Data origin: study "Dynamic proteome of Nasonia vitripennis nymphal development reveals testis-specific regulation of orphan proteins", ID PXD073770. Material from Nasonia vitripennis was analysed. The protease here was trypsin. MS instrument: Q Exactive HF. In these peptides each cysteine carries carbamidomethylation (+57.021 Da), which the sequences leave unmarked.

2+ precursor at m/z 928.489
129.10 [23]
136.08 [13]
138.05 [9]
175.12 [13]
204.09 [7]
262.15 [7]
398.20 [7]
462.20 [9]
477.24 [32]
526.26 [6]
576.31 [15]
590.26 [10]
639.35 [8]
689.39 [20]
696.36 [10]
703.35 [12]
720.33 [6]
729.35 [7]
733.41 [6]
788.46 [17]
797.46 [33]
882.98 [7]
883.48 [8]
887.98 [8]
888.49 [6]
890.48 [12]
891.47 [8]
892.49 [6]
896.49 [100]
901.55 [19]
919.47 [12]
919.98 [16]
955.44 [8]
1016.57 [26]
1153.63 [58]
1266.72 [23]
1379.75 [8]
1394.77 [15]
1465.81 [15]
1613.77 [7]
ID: M[+15.9949]DKAQIHDIVLVGGSTR
How sure: almost certain, 99%
Calculated mass: 1854.9622 Da
Matched intensity: 77%
Bond coverage: 12 of 16
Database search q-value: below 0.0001
From protein: Heat shock 70 kDa protein cognate 4 (100114493, A0A7M6UWG2)
Position in protein: 326-342
Organism: Nasonia vitripennis
Observed mass: 1854.963 Da
Ions assigned: 175.12 -> y1; 398.20 -> b4-CH4SO; 462.20 -> b4; 477.24 -> y5; 526.26 -> b5-CH4SO; 576.31 -> y6; 590.26 -> b5; 639.35 -> b6-CH4SO; 689.39 -> y7; 703.35 -> b6; 733.41 -> y14++; 788.46 -> y8; 797.46 -> y15++; 896.49 -> prec-CH4SO++; 901.55 -> y9; 919.47 -> prec-H2O++; 919.98 -> prec-NH3++; 955.44 -> b8; 1016.57 -> y10; 1153.63 -> y11; 1266.72 -> y12; 1379.75 -> b12; 1394.77 -> y13; 1465.81 -> y14